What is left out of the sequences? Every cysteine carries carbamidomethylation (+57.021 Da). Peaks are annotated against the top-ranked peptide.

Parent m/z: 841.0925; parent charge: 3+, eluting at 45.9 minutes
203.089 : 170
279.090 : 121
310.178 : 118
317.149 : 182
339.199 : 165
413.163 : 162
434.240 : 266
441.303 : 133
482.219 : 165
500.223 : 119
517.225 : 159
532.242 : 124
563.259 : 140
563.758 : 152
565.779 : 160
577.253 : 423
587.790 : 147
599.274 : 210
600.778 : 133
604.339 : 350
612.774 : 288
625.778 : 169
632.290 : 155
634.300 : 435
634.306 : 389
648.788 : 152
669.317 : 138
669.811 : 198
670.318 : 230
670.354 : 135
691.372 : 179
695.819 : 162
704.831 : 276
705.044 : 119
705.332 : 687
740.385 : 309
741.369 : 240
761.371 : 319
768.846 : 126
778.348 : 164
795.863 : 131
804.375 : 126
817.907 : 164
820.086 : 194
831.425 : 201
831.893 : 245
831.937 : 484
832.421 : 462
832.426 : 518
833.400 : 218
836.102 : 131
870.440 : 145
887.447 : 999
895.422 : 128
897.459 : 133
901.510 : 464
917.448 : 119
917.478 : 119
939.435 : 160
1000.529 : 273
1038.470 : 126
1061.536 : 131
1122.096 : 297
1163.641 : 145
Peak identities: 577.253 b10++ | 669.317 b12++ | 695.819 b13-H2O++ | 704.831 b13++ | 740.385 y6+ | 761.371 b14++ | 817.907 b15++ | 887.447 y7+ | 1000.529 y8+ | 1122.096 y20++
Proposed sequence: M[Oxidation]MPYSDKGNLIAAILFYESTLK
Probability correct: 0.55
Alternatives: MM[Oxidation]PYSDKGNLIAAILFYESTLK (confidence 0.30)
Localization is not certain.
Source protein: Uncharacterized protein (BB050_01623, A0A1G5C2L7) | Precursor neutral mass: 2520.256 Da

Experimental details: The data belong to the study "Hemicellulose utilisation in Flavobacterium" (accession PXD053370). Sampled organism(s): Flavobacterium sp. F52. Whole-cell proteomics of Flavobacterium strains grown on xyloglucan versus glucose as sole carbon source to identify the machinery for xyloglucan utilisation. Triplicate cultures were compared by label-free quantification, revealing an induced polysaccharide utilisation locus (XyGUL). The sample: material: whole cells; medium: minimal A medium with glucose. Digestion: trypsin. Run on Orbitrap Fusion.